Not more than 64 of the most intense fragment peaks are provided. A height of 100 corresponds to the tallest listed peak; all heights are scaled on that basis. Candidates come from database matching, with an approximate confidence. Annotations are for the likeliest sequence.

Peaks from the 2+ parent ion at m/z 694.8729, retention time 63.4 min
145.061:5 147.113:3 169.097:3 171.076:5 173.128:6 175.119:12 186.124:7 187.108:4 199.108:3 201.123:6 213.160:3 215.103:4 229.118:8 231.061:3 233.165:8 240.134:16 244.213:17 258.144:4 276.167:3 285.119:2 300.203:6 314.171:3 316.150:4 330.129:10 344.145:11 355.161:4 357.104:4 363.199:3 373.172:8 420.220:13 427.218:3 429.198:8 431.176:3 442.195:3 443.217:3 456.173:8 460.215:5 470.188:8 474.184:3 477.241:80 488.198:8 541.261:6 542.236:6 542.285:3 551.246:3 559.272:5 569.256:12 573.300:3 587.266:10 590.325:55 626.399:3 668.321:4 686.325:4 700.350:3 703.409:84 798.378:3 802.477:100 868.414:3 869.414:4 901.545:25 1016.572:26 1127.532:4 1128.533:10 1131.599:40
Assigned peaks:
175.119 y1
276.167 y2
363.199 y3
420.220 y4
477.241 y5
590.325 y6
703.409 y7
802.477 y8
901.545 y9
1016.572 y10
1131.599 y11
145.061 b2
258.144 b3
373.172 b4
488.198 b5
587.266 b6
460.215 y5-NH3
573.300 y6-NH3
240.134 b3-H2O
355.161 b4-H2O
470.188 b5-H2O
569.256 b6-H2O
668.321 b7-H2O
559.272 a6
173.128 internal SI-CO
187.108 internal DV-CO
201.123 internal SI
213.160 internal VL
215.103 internal DV
229.118 internal ID
231.061 internal DD
314.171 internal DVV
316.150 internal SID
330.129 internal DDV
344.145 internal IDD
429.198 internal DDVV
431.176 internal SIDD
First choice: GSIDDVVLIGGSTR, 99%
Mods: none
Chemical formula: C58H101N17O22
Monoisotopic mass: 1387.7307 Da
Share of listed intensity explained: 82%
Bonds covered: 12 of 13
Protein match: Heat shock protein 70, putative (EHI_052860, C4M3S5)
Protein positions: 332-345
Neutral mass: 1387.731 Da
Residues whose order the peaks leave open: G1-S2

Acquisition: The sample was obtained from Entamoeba histolytica HM-1:IMSS. The sample: strain: HM-1:IMSS; material: trophozoites; genotype: empty vector (pEhEx-HA mock); treatment: DSP crosslinking; medium: BIS medium; extract: anti-HA co-immunoprecipitation eluate. The peptides result from digestion with trypsin. The instrument was Orbitrap Fusion Lumos.